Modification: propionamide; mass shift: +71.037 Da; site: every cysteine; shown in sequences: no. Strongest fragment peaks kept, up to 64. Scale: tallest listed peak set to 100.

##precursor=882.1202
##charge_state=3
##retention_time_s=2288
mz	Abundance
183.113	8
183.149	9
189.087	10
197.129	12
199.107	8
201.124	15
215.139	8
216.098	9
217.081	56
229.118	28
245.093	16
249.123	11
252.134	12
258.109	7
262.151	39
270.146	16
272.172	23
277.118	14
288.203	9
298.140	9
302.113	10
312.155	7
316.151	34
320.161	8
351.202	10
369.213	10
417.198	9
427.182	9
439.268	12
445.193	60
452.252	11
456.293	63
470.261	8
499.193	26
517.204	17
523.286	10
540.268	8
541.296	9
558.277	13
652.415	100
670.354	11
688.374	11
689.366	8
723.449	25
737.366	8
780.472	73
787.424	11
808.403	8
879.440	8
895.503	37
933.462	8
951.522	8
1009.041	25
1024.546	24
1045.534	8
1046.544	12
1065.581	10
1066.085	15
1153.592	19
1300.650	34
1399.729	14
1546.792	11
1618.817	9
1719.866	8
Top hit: SEVEIPATVTAFVFEEDGAPVPALR [firm]
Modifications: none | Molecular formula: C120H186N28O39 | Calculated mass: 2643.3432 Da | Explained intensity: 67% | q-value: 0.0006 | Organism: Homo sapiens | Observed mass: 2643.339 Da | Stretches of unproven order: S1-E2, P6-A11, P20-V21, P22-A23, L24-R25
Ion assignments:
652.42 y6
780.47 y8
456.29 y4
445.19 b4
217.08 b2
895.50 y9
1300.65 y12
316.15 b3
229.12 EV internal
723.45 y7
1024.55 y10
1153.59 y11
270.15 PAT internal
201.12 TV internal
1399.73 y13
277.12 FE internal
558.28 b5
439.27 y4-NH3
252.13 PAT-H2O internal
197.13 PV internal
249.12 FE-CO internal
1546.79 y14
369.21 PATV internal
189.09 a2
427.18 b4-H2O
541.30 PATVTA internal
417.20 a4
288.20 y2
298.14 b3-H2O
183.11 TV-H2O internal
470.26 PATVT internal
540.27 b5-H2O
320.16 TAF internal

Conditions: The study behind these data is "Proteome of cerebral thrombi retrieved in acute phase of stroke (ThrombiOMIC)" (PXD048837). Derived from Homo sapiens. Sample conditions: material: cerebral thrombus; clinical group: acute ischemic stroke with large vessel occlusion; treatment: mechanical thrombectomy; extract: gel portion 130-40 kDa, in-gel tryptic digest. For digestion, trypsin was used. Measured on Q Exactive (HCD).